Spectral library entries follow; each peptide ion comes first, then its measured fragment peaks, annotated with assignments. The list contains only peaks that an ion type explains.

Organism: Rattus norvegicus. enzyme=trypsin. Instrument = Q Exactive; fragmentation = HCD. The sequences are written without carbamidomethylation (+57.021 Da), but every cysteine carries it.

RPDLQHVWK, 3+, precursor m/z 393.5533
147.113,100 y1
159.092,37 Imm-W
237.135,9 b2-17
254.160,4 b2
333.191,13 y2
369.187,28 b3
374.198,10 b6^2+
432.261,7 y3
482.272,13 b4
569.320,6 y4
610.330,19 b5
747.386,5 b6
Confidence: near certain

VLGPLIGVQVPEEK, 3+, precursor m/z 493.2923
147.113,37 y1
185.164,24 a2
213.160,12 b2
258.145,16 y2-18
268.165,27 internal LGP
276.154,18 y2
285.156,14 internal GVQ
356.144,21 internal PEE
367.232,8 b4
381.247,16 internal LGPL
387.188,11 y3-18
452.322,14 a5
480.318,18 b5
502.250,100 y4
601.307,22 y5
650.419,12 b7
712.358,10 y6-17
729.372,20 y6
828.447,7 y7
885.460,20 y8
Confidence: near certain

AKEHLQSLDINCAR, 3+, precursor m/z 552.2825
158.092,5 y1-17
173.128,18 internal SL-28
175.119,30 y1
183.112,5 b2-17
200.140,6 b2
201.124,28 internal SL
216.098,5 internal QS
223.155,5 internal HL-28
229.120,5 internal LD
242.150,5 internal LQ
246.155,10 y2
249.099,11 internal EH-18
251.150,8 internal HL
258.143,5 internal KE
267.108,15 internal EH
311.171,8 b3-18
316.151,7 internal SLD
329.187,7 b3
380.194,10 internal EHL
388.708,5 b7-18^2+
389.158,6 y3-17
397.708,5 b7^2+
406.187,21 y3
438.249,6 a4
466.242,9 b4
503.202,11 y4-17
511.765,7 b9^2+
520.229,88 y4
579.324,12 b5
633.313,51 y5
690.357,6 b6-17
707.382,8 b6
748.339,100 y6
776.401,12 b7-18
794.414,16 b7
861.426,9 y7
948.455,27 y8
1022.525,23 b9
1076.526,5 y9
1189.591,5 y10
Confidence: near certain

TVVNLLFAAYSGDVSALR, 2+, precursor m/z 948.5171
173.129,30 a2
175.119,17 y1
200.140,8 internal NL-28
201.124,38 b2
214.119,24 internal VN
215.102,4 internal DV
228.135,14 internal NL
272.161,4 internal SAL
282.180,6 b3-18
288.204,5 y2
300.194,7 b3
313.186,6 internal VVN
327.201,17 internal VNL
341.219,10 internal NLL
396.226,5 b4-18
414.235,19 b4
426.271,4 internal VVNL
440.287,5 internal VNLL
446.272,9 y4
499.327,6 a5
509.306,12 b5-18
510.298,13 b5-17
527.318,23 b5
545.340,29 y5
622.395,8 b6-18
623.378,4 b6-17
660.366,6 y6
717.389,20 y7
804.422,34 y8
967.486,53 y9
1038.522,66 y10
1109.558,78 y11
1256.624,100 y12
1369.713,51 y13
1482.791,11 y14
1596.838,10 y15
Confidence: near certain